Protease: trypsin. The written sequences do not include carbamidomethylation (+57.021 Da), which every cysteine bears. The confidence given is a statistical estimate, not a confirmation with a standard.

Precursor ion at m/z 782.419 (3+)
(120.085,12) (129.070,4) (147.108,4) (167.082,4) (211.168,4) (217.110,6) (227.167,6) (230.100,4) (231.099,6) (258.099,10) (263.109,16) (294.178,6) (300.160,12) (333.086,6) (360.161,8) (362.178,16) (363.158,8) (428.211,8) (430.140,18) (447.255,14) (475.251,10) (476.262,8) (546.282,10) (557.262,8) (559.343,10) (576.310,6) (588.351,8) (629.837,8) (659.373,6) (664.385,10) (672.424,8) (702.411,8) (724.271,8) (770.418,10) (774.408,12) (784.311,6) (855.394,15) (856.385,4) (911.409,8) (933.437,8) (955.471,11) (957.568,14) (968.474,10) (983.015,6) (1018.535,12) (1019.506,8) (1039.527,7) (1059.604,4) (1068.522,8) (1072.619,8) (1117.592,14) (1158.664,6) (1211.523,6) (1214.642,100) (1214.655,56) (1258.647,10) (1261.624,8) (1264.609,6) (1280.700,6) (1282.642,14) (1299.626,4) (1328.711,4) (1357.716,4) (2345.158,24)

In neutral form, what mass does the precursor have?
First m/z − 1.00728, then × 3: 2344.235 Da.

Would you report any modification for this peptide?
No, none to report.

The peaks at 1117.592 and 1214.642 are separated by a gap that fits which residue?
A residue mass of 97.053, that of proline (P), matches the observed gap of 97.050.

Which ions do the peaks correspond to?
333.086 (int. CGD), 362.178 (b3), 430.140 (int. PCGD), 475.251 (b4), 559.343 (y5), 659.373 (b6), 672.424 (y6), 774.408 (b7), 957.568 (y9), 1018.535 (b9), 1117.592 (y10), 1214.642 (y11)

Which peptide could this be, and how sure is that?
  FDVILADPFIPCGDLLAEVLK: 99%

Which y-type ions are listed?
y5, y6, y9, y10 and y11.

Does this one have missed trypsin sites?
There are none.

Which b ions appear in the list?
b3, b4, b6, b7 and b9.

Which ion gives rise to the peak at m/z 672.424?
That's y6 at m/z 672.424, in other words the last 6 residues (LAEVLK), charge 1+.